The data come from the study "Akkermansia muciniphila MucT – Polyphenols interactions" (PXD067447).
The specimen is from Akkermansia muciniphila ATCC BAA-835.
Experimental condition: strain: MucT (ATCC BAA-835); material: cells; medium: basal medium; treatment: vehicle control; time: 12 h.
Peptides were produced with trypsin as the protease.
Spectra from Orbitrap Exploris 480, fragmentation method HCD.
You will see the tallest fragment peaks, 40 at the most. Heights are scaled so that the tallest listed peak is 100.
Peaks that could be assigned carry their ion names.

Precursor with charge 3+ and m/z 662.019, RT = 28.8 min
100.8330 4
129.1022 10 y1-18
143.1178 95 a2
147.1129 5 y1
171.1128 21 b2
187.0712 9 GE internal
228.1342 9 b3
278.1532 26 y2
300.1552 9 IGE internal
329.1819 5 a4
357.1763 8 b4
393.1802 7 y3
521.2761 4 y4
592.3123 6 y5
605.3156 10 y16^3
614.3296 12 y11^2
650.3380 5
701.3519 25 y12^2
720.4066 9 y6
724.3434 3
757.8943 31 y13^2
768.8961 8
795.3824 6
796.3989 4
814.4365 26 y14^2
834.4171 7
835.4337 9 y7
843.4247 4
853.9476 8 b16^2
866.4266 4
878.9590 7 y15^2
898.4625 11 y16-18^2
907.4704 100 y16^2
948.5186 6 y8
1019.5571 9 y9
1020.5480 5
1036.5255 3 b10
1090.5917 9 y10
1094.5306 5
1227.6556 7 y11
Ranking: {"GIGEILC[Propionamide]HAAIDKAKDMK": "probable"}
Theoretical neutral mass: 1983.0282 Da
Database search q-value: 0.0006
Species: Akkermansia muciniphila
Order taken from the database: G1-I2